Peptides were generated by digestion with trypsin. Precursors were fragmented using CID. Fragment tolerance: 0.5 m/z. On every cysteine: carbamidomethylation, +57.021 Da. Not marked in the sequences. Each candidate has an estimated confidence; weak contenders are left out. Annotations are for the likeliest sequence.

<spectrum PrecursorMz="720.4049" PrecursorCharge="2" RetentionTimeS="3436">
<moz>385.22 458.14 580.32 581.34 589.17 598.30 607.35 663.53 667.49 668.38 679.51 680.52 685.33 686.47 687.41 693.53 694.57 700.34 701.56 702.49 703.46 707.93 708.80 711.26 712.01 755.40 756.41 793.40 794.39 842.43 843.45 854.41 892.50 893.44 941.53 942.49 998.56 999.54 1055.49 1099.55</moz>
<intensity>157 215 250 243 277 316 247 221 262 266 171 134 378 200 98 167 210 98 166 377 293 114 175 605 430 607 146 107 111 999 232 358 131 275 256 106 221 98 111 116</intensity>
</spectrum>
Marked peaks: 385.22 y(3), 580.32 b(6)-H2O, 598.30 b(6), 607.35 y(11)^2, 668.38 b(7)-NH3, 685.33 b(7), 686.47 b(7) M+1, 711.26 prec-H2O^2, 755.40 y(6), 756.41 y(6) M+1, 842.43 y(7), 843.45 y(7) M+1, 941.53 y(8), 998.56 y(9), 999.54 y(9) M+1, 1055.49 b(10), 1099.55 y(10)
Putative peptide: LINTGVSPCLPLR, probability 0.50; alternatively LLNTGVSPCLPLR, probability 0.50